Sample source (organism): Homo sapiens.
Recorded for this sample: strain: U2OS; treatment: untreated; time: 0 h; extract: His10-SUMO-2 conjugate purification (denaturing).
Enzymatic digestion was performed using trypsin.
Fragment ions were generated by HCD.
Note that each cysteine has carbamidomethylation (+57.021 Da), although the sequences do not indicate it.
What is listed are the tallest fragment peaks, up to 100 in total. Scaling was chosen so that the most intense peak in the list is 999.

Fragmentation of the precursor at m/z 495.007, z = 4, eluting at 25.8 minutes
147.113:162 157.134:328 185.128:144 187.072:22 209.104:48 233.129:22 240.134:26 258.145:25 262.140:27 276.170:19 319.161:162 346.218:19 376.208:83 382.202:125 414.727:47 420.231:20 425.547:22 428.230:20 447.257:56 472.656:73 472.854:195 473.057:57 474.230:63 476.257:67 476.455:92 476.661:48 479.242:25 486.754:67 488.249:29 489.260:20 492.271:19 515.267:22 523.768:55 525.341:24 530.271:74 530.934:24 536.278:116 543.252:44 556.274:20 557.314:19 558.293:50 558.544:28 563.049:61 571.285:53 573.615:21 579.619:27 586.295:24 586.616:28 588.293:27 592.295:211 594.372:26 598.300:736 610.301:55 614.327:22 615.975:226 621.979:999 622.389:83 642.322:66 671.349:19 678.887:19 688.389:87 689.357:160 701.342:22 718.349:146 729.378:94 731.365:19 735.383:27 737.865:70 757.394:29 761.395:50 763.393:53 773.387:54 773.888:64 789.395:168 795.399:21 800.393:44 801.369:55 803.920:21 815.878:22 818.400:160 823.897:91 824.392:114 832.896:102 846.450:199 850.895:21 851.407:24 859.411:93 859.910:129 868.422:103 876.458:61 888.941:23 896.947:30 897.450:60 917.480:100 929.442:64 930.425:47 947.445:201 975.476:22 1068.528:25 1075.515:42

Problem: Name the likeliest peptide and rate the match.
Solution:
1) LAGEERVFKEENQKGDK [0.99]

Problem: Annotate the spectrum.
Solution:
| m/z | ion |
|---|---|
| 147.113 | y1 |
| 157.134 | a2 |
| 185.128 | b2 |
| 187.072 | int GE |
| 240.134 | int KE-H2O |
| 258.145 | int KE |
| 262.140 | y2 |
| 276.170 | int FK |
| 319.161 | y3 |
| 447.257 | y4 |
| 474.230 | y8++ |
| 536.278 | y13+++ |
| 558.293 | y5-NH3 |
| 598.300 | y15+++ |
| 621.979 | y16+++ |
| 671.349 | y6-H2O |
| 689.357 | y6 |
| 795.399 | y13-NH3++ |
| 800.393 | y7-H2O |
| 801.369 | y7-NH3 |
| 803.920 | y13++ |
| 818.400 | y7 |
| 896.947 | y15++ |
| 897.450 | y15++ isotope |
| 929.442 | y8-H2O |
| 930.425 | y8-NH3 |
| 947.445 | y8 |